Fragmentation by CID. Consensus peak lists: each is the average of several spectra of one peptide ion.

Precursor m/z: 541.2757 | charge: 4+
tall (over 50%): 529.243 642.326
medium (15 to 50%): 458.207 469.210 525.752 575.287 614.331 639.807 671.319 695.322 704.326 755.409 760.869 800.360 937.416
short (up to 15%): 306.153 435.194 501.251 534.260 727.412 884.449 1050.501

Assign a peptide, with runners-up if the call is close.
RWDALLEEVIHEHVEMR
Estimated probability: 0.99
Lower-ranked matches: none

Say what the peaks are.
642.326 (b5) | 529.243 (b4) | 704.326 (y11(2+)) | 800.360 (y6) | 458.207 (b3) | 671.319 (y5) | 937.416 (y7) | 755.409 (b6) | 614.331 (a5) | 639.807 (y10(2+)) | 469.210 (y7(2+)) | 695.322 (y11-H2O(2+)) | 525.752 (y8(2+)) | 760.869 (y12(2+)) | 575.287 (y9(2+)) | 727.412 (a6) | 534.260 (y4) | 884.449 (b7) | 306.153 (y2) | 435.194 (y3) | 1050.501 (y8) | 501.251 (a4)

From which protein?
Cytochrome P450 71C3 (CYP71C3, P93703), residues 273 to 289.

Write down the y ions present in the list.
y2, y3, y4, y5, y6, y7, y8, y9, y10, y11 and y12.